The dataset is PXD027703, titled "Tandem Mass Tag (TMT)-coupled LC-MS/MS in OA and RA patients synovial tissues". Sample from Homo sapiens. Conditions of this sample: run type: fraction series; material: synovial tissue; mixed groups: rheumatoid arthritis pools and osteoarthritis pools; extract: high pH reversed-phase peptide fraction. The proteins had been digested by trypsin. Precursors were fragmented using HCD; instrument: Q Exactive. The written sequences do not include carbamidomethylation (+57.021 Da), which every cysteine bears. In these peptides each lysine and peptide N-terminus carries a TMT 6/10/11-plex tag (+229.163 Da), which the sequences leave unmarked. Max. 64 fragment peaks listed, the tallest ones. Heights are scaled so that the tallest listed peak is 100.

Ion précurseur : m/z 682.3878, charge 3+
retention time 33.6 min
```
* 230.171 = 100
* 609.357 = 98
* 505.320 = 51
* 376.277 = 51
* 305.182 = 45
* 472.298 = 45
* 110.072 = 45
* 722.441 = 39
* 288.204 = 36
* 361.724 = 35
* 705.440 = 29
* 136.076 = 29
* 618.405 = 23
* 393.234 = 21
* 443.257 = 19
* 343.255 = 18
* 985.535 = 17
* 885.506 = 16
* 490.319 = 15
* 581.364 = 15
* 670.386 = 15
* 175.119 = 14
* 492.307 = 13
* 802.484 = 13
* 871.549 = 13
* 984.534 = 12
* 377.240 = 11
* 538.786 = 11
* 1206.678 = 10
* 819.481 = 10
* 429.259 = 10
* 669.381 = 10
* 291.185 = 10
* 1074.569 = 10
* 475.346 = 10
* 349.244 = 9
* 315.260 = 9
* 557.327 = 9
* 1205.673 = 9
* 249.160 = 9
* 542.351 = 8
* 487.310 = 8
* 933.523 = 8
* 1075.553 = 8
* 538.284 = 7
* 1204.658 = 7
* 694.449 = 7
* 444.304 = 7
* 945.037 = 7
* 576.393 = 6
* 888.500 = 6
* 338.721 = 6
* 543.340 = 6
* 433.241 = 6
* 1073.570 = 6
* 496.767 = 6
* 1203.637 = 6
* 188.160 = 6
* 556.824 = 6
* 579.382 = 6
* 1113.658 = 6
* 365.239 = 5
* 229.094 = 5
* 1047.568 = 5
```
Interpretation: LEHLYLNNNSIEK
Certainty: confident
Modifications: only the fixed ones
Calculated mass: 2044.1359 Da
Precursor error: +2.8 ppm
Intensity explained: 65%
Bond coverage: 12 of 12
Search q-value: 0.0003
Source protein: Prolargin (PRELP, P51888)
Protein positions: 313-325
Residues whose order the peaks leave open: none
Labelled peaks:
- 230.171: tag ion
- 609.357: b3
- 505.320: y2
- 376.277: y1
- 305.182: b3 2+
- 472.298: b2
- 110.072: Imm-H
- 722.441: b4
- 361.724: b4 2+
- 705.440: y4
- 136.076: Imm-Y
- 618.405: y3
- 443.257: b5 2+
- 343.255: b1
- 885.506: b5
- 581.364: a3
- 819.481: y5
- 315.260: a1
- 487.310: y2-H2O
- 933.523: y6
- 694.449: a4
- 444.304: a2
- 556.824: b7 2+
- 229.094: internal NN
- 1047.568: y7